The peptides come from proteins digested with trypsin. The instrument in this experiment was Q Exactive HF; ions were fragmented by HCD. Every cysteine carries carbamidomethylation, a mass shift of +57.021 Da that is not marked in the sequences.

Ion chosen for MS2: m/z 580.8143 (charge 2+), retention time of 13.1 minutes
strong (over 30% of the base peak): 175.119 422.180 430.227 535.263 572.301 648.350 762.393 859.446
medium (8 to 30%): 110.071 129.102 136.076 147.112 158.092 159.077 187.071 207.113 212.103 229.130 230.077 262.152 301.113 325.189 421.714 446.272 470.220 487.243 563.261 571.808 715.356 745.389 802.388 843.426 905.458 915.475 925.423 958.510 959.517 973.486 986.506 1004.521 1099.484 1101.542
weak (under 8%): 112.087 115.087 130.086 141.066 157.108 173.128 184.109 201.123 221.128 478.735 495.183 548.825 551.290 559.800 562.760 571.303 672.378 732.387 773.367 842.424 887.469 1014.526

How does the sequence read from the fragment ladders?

Charge 2+ and m/z 580.8143 put the neutral mass of the precursor at 1159.614 Da.

The y series is read from the C-terminus and starts from water plus a proton (19.018):
y1 175.119: +156.101 = R
y? 446.272: +271.153 = a gap that this step does not resolve
y? 905.458: +459.186 = a gap that this step does not resolve
y? 1004.521: +99.063 = V
Last y ion to whole peptide (MH+): 156.10 = R

b ions read from the N-terminal end; the starting point is a proton (1.007):
b? 715.356: +714.349 = a gap that this step does not resolve
b? 802.388: +87.032 = S
b? 915.475: +113.087 = L/I
b? 986.506: +71.031 = A
Remainder from the last b ion to MH+ minus water: 156.10 = R

Combined: RV(459.186 Da)SLAR. These steps give only the mass of each gap. Any L could be I.

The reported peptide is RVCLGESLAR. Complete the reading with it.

459.186 Da is C(+57.02)LGE, whose residues add up to 459.179.
Its calculated mass is 1159.613 Da, and the precursor gives 1159.614.

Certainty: near certain, 99%
Assigned peaks: {"175.119": "y1", "446.272": "y4", "905.458": "y8", "1004.521": "y9", "715.356": "b6", "802.388": "b7", "915.475": "b8", "986.506": "b9", "157.108": "y1-18", "158.092": "y1-17", "229.130": "y2-17", "958.510": "a9", "571.808": "precursor-18(2+)", "572.301": "precursor-17(2+)", "112.087": "imm. R-17", "959.517": "a9 13C"}